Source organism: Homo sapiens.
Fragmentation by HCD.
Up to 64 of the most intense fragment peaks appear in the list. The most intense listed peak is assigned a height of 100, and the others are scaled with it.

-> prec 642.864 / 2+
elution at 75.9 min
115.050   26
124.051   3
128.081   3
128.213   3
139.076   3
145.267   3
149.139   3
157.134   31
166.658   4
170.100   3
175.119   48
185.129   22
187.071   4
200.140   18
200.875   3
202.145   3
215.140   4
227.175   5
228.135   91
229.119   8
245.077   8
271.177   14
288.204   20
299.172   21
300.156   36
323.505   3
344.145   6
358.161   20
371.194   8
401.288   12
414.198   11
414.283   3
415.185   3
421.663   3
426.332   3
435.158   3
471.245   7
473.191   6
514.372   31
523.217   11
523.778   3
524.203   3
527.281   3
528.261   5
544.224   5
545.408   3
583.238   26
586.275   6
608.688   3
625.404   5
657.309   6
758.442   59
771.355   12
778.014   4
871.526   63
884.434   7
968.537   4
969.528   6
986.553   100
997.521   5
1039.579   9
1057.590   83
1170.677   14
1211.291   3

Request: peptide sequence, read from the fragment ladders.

A neutral mass of 1283.713 Da follows from the precursor at m/z 642.864 with charge 2+.

y series (read from the C-terminus; start 19.018, water plus a proton):
y1 175.119: +156.101 = R
y2 288.204: +113.085 = L/I
y3 401.288: +113.084 = L/I
y4 514.372: +113.084 = L/I
y6 758.442: +244.070 = a gap that fits D + E, or M(+15.99) + P (order open)
y7 871.526: +113.084 = L/I
y8 986.553: +115.027 = D
y9 1057.590: +71.037 = A
y10 1170.677: +113.087 = L/I
The last y ion falls 114.04 short of MH+, which corresponds to perhaps N, or G + G

b ions in order from the N-terminus, measured from a proton (1.007):
b ion 115.050: +114.043 = perhaps N, or G + G
b ion 228.135: +113.085 = L/I
b ion 299.172: +71.037 = A
b ion 414.198: +115.026 = D
b ion 527.281: +113.083 = L/I
b ion 771.355: +244.074 = a gap that fits D + E, or M(+15.99) + P (order open)
b ion 884.434: +113.079 = L/I
b ion 997.521: +113.087 = L/I
Between the last b ion and the whole peptide (MH+ - H2O): 269.19 = a gap that fits L/I + R (order open)

Combined: [114.043 Da]LADL[244.074 Da]LLLR. These steps give only the mass of each gap. Read L as L or I.

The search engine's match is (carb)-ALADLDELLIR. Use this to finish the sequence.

(carb)-A weighs 114.043, for the gap of 114.043.
DE weighs 244.070, for the gap of 244.074.
Peptide mass: 1283.709 Da (calculated).

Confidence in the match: 0.99
Interpreted peaks: 986.553: y(8); 228.135: b(2); 1057.590: y(9); 871.526: y(7); 758.442: y(6); 175.119: y(1); 300.156: int. LAD; 157.134: int. LA-CO; 514.372: y(4); 115.050: b(1); 185.129: int. LA; 299.172: b(3); 358.161: int. LDE; 288.204: y(2); 200.140: a(2); 1170.677: y(10); 271.177: a(3); 401.288: y(3); 771.355: b(7); 414.198: b(4); 1039.579: y(9)-H2O; 229.119: int. DL; 245.077: int. DE; 884.434: b(8); 471.245: int. LDEL; 473.191: int. DLDE; 969.528: y(8)-NH3; 344.145: int. DLD; 625.404: y(5)-H2O; 997.521: b(9); 227.175: int. LL; 968.537: y(8)-H2O; 187.071: int. AD; 527.281: b(5); 415.185: int. ADLD